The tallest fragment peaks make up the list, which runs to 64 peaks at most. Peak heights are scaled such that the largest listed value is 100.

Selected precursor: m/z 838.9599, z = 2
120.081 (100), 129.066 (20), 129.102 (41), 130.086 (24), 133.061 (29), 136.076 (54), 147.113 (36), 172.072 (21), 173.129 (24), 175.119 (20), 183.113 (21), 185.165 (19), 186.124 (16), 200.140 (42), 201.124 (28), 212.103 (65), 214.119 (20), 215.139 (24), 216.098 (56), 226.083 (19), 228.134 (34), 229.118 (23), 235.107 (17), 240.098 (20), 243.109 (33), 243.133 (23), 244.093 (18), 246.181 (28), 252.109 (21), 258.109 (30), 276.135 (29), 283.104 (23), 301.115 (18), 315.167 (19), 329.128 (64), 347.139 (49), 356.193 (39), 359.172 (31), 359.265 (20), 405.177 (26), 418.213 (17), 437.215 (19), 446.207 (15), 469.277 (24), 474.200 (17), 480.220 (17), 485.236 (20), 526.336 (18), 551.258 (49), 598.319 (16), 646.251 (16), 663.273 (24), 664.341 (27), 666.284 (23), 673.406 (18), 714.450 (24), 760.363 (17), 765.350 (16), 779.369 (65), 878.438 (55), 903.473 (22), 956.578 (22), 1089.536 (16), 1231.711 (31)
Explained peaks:
  147.11 y1 +K
  246.18 y2 +V
  359.27 y3 +I
  714.45 y6 +NQI
  956.58 y8 +EI
  1231.71 y10 +FQ
  347.14 b3 +MSQ
  446.21 b4 +V
  129.10 y1-H2O
  130.09 y1-NH3
  329.13 b3-H2O
  418.21 a4
  315.17 internal-SQV
  356.19 internal-INQ
  405.18 internal-FQE
  469.28 internal-INQI
  485.24 internal-QEIN
  120.08 imm. F
Match: MSQVFQEINQIIVK
Est. probability: 0.99
Modified residues: none
Formula: C75H125N19O22S
Calculated monoisotopic mass: 1675.8967 Da
Cleavages seen: 7 of 13
Protein: UPF0342 protein SAV1845 (SAV1845, Q99T33)
Organism: Staphylococcus aureus
Measured neutral mass: 1675.905 Da

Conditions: The sample was prepared from Staphylococcus aureus. Sample conditions: strain: SA191REV (sequence type 239); material: cells; medium: LB. The proteins were cleaved with trypsin. Analysis was carried out on Q Exactive HF.